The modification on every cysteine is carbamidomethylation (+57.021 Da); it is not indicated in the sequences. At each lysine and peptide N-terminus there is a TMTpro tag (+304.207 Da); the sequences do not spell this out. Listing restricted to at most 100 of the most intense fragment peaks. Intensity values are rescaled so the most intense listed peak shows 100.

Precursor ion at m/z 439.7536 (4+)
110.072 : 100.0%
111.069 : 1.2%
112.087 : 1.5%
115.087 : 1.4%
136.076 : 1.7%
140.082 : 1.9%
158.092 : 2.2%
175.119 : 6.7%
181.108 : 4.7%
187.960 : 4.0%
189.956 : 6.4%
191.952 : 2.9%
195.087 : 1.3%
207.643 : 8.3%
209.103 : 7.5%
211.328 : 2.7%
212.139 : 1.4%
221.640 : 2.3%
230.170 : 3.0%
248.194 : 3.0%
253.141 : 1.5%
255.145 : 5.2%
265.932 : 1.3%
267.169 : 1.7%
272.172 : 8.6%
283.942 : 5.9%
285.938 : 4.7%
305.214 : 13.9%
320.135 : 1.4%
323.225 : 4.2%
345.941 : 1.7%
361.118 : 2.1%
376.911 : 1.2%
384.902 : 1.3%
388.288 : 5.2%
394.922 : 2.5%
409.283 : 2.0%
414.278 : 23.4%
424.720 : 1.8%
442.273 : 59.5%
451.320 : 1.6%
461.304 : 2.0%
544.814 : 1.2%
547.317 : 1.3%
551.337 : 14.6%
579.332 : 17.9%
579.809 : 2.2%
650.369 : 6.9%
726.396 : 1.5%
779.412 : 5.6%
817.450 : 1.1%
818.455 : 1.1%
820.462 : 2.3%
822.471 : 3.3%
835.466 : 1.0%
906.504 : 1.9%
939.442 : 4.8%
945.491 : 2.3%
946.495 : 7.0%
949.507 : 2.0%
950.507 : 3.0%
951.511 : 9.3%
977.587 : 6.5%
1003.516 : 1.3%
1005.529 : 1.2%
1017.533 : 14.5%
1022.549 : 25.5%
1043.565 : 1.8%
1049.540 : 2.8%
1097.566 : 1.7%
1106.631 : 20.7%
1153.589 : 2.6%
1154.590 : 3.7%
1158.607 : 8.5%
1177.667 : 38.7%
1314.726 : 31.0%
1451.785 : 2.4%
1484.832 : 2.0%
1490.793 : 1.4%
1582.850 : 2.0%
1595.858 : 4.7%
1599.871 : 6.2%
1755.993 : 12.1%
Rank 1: HHAECLKPR, 99%
Modifications: only the fixed ones
Chemical formula: C64[13C]14H128N20[15N]4O19S
Error: -0.4 ppm
Share of listed intensity explained: 67%
Cleavages seen: 7 of 8
Organism: Python bivittatus
Residues the ladder does not order: L6-K7
Ions assigned: 110.072 [imm. H], 112.087 [imm. R-17], 158.092 [y1-17], 175.119 [y1], 181.108 [HA-28 internal], 209.103 [HA internal], 221.640 [b1(2+)], 255.145 [y2-17], 272.172 [y2], 305.214 [whole tag], 361.118 [AEC internal], 409.283 [y4(2+)], 414.278 [a1], 442.273 [b1], 544.814 [y6-18(2+)], 551.337 [a2], 579.332 [b2], 650.369 [b3], 779.412 [b4], 835.466 [ECLK internal], 939.442 [b5], 977.587 [y5], 1106.631 [y6], 1177.667 [y7], 1314.726 [y8], 1484.832 [b7], 1755.993 [precursor]

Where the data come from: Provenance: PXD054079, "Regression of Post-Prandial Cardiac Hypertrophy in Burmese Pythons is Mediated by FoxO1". Sample organism: Python bivittatus. Recorded for this sample: material: heart ventricle tissue; mixed: pooled feeding timepoints (TMT multiplex). Proteins were cut into peptides with trypsin. The mass spectrometer used for acquisition was Q Exactive HF-X. Where isotope peaks gave a fragment's charge, it was converted to its singly charged m/z.